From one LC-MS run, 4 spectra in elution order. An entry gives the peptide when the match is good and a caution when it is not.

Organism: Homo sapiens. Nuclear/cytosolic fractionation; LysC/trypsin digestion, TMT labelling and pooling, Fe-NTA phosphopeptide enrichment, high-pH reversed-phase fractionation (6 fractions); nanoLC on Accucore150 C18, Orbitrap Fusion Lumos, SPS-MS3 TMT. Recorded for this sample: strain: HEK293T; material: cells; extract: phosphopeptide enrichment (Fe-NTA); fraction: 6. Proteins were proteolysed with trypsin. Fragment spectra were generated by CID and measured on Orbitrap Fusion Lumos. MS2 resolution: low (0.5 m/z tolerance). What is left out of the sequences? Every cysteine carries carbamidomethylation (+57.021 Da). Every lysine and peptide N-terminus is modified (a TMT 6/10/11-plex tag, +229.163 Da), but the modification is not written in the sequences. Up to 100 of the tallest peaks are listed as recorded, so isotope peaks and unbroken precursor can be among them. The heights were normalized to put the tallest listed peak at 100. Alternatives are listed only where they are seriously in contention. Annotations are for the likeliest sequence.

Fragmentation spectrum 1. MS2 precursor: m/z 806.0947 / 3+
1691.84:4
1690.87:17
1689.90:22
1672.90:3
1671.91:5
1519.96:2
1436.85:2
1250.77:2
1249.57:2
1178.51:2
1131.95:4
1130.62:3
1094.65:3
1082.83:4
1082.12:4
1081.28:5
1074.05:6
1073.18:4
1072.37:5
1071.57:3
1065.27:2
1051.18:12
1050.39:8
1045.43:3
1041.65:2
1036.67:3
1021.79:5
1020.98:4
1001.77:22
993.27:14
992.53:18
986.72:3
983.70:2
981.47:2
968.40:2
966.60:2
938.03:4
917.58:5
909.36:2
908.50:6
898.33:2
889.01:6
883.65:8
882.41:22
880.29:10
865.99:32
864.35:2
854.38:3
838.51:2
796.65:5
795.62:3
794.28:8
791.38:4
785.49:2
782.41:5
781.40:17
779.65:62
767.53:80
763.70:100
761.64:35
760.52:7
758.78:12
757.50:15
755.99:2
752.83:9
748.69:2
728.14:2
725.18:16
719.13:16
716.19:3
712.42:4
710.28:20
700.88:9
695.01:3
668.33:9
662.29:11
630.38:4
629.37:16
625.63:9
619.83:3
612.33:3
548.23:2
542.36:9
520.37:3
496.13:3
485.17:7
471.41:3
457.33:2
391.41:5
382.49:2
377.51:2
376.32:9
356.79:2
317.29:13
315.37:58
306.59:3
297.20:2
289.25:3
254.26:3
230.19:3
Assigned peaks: 767.53 y12++, 315.37 y3++, 882.41 b8, 1001.77 y19-H3PO4++ or y18++, 1689.90 b17-H3PO4 or y14-NH3, 710.28 b6 or y11-H2O++, 781.40 b7, 719.13 y12-H3PO4++ or y11++, 629.37 y3, 725.18 b14++, 317.29 b1, 758.78 y12-H2O++, 625.63 b12++ or y16+++, 700.88 y19+++, 542.36 b4, 376.32 y1, 668.33 y18+++ or y19-H3PO4+++, 760.52 b15++, 485.17 b3, 889.01 y16-H3PO4++, 782.41 b7 isotope, 917.58 y17-H3PO4++, 712.42 y4-H3PO4, 938.03 y16++, 630.38 y3 isotope, 1020.98 b19++, 289.25 a1, 471.41 y7-H3PO4++, 520.37 y7++, 966.60 y17++, 457.33 a3, 356.79 y4-H3PO4++, 1178.51 b11, 968.40 y6, 1249.57 b12, 864.35 b8-H2O, 1436.85 y12-H3PO4, 377.51 y1 isotope
Top hit: SPAGPAATPAQAQAAST[+79.9663]PRK
Confidence: 98%
Residues whose order the peaks leave open: P2-A3, P5-A7, P9-Q11, S16-T17, P18-R19

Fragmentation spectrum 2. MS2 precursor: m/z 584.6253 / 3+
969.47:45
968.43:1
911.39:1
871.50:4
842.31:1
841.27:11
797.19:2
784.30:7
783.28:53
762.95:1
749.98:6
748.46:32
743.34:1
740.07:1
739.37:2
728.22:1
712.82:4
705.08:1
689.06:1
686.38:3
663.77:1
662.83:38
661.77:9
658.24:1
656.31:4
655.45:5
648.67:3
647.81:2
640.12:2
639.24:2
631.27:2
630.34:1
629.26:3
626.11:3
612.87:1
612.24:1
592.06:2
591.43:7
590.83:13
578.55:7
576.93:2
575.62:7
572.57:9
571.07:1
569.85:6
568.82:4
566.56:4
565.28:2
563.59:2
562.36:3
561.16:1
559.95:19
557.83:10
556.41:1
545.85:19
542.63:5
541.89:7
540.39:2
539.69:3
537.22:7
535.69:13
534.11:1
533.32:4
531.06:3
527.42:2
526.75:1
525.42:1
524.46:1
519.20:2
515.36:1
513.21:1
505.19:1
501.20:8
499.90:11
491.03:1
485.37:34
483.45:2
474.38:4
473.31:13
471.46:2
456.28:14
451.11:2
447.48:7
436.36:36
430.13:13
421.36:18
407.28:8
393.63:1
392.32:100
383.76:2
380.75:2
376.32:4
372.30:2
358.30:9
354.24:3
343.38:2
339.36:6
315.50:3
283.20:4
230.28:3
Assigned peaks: 392.32 y8++, 783.28 y8, 969.47 b6, 436.36 a2 or b6-H3PO4++, 421.36 b5++, 456.28 y9++, 430.13 y4, 841.27 b5, 661.77 b10++ or b11-H3PO4++, 501.20 y5, 784.30 y8 isotope, 629.26 y6, 686.38 y7, 562.36 b8++, 842.31 b5 isotope, 968.43 b7-H3PO4
Top hit: SFS[+79.9663]PLQPGQAPTGR
Confidence: 75%
Lower-ranked matches: S[+79.9663]FSPLQPGQAPTGR (20%)

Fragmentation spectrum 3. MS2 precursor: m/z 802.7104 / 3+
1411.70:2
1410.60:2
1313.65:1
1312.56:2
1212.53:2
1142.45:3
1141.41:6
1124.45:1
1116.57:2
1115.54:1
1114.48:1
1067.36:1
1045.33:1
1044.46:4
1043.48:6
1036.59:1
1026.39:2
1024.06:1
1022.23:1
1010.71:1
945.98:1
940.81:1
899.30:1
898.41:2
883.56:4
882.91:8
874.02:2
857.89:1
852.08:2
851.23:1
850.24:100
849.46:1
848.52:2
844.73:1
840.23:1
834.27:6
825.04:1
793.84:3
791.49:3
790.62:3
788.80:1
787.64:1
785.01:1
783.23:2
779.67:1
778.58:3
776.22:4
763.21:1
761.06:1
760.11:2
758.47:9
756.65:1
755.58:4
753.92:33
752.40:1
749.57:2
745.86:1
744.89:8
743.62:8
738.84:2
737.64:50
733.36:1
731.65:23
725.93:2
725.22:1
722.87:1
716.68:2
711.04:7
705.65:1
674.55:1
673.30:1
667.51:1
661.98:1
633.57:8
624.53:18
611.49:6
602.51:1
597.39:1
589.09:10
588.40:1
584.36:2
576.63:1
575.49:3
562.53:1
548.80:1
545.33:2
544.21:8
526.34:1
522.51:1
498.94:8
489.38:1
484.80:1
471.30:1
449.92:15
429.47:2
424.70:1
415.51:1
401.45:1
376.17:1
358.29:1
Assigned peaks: 624.53 b9-H2O++, 449.92 b6-H3PO4++, 633.57 b9++, 498.94 b6++, 544.21 y5, 882.91 b14-H3PO4++, 711.04 y6, 1043.48 y10-H3PO4, 1141.41 y10, 1142.45 y10 isotope, 584.36 b9-H3PO4++, 725.93 b12-H3PO4++, 545.33 y5 isotope, 848.52 b13++, 1312.56 y13-H3PO4, 898.41 b6-H3PO4, 899.30 b6-H3PO4 isotope
Top hit: QAPFRS[+79.9663]PTAPSVFS[+79.9663]PTGNR
Confidence: 98%
Residues whose order the peaks leave open: Q1-S6, P7-A9, P10-F13, P15-R19

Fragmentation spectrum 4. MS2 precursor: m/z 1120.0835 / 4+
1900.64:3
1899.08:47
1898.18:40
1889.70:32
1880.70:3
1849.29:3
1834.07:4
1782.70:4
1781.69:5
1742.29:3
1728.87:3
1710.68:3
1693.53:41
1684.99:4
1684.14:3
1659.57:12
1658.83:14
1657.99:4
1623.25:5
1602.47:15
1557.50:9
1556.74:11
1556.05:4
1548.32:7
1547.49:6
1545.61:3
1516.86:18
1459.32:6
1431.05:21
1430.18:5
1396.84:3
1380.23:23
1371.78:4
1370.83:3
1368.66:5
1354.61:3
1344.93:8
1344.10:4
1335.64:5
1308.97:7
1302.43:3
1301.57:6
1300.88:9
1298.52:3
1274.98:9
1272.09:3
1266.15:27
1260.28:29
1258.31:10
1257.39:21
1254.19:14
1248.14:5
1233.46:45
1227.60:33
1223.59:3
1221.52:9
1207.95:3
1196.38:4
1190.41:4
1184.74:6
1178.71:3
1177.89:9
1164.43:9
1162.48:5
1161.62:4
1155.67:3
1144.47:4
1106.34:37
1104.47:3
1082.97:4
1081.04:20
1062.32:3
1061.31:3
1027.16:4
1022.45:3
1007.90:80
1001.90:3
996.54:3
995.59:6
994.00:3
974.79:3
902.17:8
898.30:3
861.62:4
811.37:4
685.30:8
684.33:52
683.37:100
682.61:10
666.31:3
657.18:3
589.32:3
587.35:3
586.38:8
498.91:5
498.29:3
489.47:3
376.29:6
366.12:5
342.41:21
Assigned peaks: 683.37 y4, 1007.90 b15++ or y25+++, 1233.46 y32+++, 1380.23 b23++, 1257.39 b20++, 342.41 y4++, 1658.83 b29++, 1164.43 b18++, 1300.88 b21++, 1177.89 y9-H3PO4, 586.38 y3, 995.59 y7, 376.29 y1, 1430.18 b24++, 1834.07 b32++, 1027.16 y19-H3PO4++, 489.47 y2, 1207.95 b19++, 996.54 y7 isotope, 587.35 y3 isotope, 1178.71 y9-H3PO4 isotope, 589.32 y9-H3PO4++
Top hit: QPTQPPPLPAAEAEKPESSVSSATGDGNLS[+79.9663]PSQPPLK
Confidence: 95%
Residues whose order the peaks leave open: Q1-P5, P6-S18, S22-A23, G25-L29, P31-S32